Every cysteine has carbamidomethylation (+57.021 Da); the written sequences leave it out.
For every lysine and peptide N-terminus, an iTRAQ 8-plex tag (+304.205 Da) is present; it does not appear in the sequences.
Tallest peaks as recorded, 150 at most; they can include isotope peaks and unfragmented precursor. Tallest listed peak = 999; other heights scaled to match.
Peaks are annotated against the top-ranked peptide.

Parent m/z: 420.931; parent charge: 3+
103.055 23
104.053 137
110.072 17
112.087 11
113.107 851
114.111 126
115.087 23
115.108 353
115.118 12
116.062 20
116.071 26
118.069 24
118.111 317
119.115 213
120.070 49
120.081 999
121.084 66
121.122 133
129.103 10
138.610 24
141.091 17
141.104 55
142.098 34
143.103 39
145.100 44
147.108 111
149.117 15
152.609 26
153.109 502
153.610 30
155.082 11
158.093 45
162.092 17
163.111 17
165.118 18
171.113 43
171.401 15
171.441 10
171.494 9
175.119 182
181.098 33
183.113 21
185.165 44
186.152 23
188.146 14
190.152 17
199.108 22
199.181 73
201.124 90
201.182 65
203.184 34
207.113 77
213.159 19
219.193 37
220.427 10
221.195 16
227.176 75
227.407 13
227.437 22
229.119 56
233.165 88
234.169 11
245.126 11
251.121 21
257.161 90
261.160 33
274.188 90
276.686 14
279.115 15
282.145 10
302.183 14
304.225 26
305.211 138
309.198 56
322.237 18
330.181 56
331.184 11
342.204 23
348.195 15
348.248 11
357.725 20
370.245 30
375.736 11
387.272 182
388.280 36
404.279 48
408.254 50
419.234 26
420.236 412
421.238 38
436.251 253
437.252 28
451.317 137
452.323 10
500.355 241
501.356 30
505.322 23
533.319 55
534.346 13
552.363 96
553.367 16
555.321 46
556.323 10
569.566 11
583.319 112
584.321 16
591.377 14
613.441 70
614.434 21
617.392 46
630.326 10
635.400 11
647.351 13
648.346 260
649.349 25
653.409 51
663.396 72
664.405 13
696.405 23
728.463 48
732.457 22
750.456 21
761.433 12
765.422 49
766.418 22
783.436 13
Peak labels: y1 +R (175.12); y2 +V (274.19); y3 +I (387.27); y4 +L (500.36); y5 +I (613.44); y6 +D (728.46); b2 +DI (533.32); b3 +D (648.35); b4 +I (761.43); y1-NH3 (158.09); y2-NH3 (257.16); y3-NH3 (370.25); a2 (505.32); IDI internal (342.20); R-NH3 immonium (112.09); cleaved tag (305.21); reporter (113.11); reporter (114.11); reporter (115.11); reporter (115.12); reporter (118.11); reporter (119.12); reporter (121.12); y4 iso1 (501.36); b3 iso1 (649.35)
ID: DIDILIVR
Estimated confidence: 99%
Not ruled out: none in contention
Mods: only the fixed ones
Formula: C50[13C]7H101N14[15N]O16
Theoretical neutral mass: 1259.7756 Da
Cleavages seen: 6 of 7
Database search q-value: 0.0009
Protein: Isocitrate dehydrogenase [NAD] subunit, mitochondrial (IDH3G, A0A452EX97)
Location: 155-162
Organism: Capra hircus
Observed mass: 1259.771 Da
Stretches of unproven order: D1-I2

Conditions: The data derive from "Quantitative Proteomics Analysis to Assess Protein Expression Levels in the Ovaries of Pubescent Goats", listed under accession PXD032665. Taxon: Capra hircus. The sample: strain: Anhui white goat; material: ovary; itraq mix: prepubertal and pubertal ovaries. Proteins were subjected to digestion with trypsin. Acquisition was done on Q Exactive HF.